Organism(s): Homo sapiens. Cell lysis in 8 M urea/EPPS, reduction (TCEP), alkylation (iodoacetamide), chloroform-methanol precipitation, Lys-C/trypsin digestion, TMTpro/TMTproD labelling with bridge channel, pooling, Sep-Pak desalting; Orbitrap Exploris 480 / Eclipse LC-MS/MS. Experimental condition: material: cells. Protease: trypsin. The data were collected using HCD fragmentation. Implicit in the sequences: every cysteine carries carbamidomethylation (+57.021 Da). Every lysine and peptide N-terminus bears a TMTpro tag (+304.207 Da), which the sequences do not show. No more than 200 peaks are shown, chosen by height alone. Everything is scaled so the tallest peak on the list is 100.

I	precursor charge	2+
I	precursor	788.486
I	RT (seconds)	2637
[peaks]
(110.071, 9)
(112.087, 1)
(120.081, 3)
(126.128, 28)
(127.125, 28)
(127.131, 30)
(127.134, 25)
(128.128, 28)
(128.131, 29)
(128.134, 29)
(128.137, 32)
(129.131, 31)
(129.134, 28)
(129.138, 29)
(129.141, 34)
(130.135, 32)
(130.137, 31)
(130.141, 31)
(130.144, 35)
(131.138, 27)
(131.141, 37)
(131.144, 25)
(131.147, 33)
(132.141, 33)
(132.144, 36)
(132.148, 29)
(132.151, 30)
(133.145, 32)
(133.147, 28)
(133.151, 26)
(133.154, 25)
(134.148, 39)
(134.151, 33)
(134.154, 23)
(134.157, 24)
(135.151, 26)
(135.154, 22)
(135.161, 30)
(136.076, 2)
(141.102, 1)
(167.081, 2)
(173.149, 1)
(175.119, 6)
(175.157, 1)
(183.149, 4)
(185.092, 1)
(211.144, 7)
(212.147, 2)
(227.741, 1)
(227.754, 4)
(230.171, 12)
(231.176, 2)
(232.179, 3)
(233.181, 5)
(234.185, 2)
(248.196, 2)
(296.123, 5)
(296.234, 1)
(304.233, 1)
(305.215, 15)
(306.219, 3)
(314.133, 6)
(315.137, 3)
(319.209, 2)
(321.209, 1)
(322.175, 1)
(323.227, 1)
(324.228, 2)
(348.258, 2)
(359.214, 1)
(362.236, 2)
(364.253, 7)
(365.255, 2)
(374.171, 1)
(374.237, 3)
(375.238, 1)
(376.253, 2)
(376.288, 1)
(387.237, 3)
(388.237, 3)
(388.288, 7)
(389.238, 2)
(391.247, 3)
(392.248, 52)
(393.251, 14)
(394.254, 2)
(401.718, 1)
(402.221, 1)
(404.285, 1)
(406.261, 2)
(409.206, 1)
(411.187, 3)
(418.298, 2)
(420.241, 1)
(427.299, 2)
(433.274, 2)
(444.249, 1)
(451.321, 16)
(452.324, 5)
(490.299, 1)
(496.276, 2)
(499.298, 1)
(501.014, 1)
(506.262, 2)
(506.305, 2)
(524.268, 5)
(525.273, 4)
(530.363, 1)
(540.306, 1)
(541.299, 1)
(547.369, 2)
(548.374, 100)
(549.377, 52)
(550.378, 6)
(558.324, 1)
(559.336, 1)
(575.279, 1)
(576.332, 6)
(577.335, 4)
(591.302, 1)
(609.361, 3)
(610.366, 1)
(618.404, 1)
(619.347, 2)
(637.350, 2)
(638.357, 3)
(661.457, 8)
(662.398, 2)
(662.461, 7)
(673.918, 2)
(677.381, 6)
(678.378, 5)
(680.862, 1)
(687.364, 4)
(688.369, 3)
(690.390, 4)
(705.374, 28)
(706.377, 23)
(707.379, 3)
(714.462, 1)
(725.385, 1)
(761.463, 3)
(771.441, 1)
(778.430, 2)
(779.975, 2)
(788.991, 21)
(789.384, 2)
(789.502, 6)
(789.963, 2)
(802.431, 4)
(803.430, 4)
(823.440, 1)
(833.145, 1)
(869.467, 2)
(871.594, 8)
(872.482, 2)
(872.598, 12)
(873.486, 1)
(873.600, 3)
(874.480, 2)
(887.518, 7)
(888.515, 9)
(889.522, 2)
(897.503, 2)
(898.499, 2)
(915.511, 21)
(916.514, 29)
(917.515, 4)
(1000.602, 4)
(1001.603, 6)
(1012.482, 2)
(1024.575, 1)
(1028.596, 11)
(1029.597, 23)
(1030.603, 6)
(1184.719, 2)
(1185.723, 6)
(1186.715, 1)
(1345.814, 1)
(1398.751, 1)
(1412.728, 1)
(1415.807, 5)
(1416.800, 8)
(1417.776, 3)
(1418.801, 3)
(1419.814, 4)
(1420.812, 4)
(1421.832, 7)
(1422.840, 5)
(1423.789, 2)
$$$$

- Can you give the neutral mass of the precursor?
  The calculation (m/z − 1.00728) × 2 returns 1574.957 Da.

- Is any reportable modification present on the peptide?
  No modifications to list.

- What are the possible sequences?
  SPSEPLIPK (0.99)

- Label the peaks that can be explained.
  reporter (126.128); reporter (127.125); reporter (127.131); reporter (127.134); reporter (128.128); reporter (128.131); reporter (128.134); reporter (128.137); reporter (129.131); reporter (129.134); reporter (129.138); reporter (129.141); reporter (130.135); reporter (130.137); reporter (130.141); reporter (130.144); reporter (131.138); reporter (131.141); reporter (131.144); reporter (131.147); reporter (132.141); reporter (132.144); reporter (132.148); reporter (132.151); reporter (133.145); reporter (133.147); reporter (133.151); reporter (133.154); reporter (134.148); reporter (134.151); reporter (134.154); reporter (134.157); reporter (135.151); reporter (135.154); reporter (135.161); internal PS-H2O (167.081); internal PL-CO (183.149); internal PS (185.092); internal PL (211.144); internal PL 13C (212.147); internal PSE-H2O (296.123); intact tag (305.215); intact tag 13C (306.219); internal PSE (314.133); internal PSE 13C (315.137); internal PLI (324.228); a1 (364.253); a1 13C (365.255); b1 (392.248); b1 13C (393.251); b1 13C2 (394.254); internal PSEP (411.187); y1 (451.321); y1 13C (452.324); internal PSEPL (524.268); y2-H2O (530.363); y2 (548.374); y2 13C (549.377); y2 13C2 (550.378); b3-H2O (558.324); b3 (576.332); b3 13C (577.335); y3 (661.457); y3 13C (662.461); a4 (677.381); a4 13C (678.378); b4-H2O (687.364); b4-H2O 13C (688.369); b4 (705.374); b4 13C (706.377); b4 13C2 (707.379); precursor-NH3(2+) (779.975); b5 (802.431); y5 (871.594); a6 (887.518); b6-H2O (897.503); b6 (915.511); a7 (1000.602); b7 (1028.596); y8 (1184.719)

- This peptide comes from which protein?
  Cell division control protein 6 homolog (CDC6, Q99741), residues 419 to 427.

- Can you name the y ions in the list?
  y1, y2, y3, y5 and y8.

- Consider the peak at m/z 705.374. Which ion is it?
  The peak at m/z 705.374 is assigned to b4, which represents the first 4 residues (SPSE), charge 1+.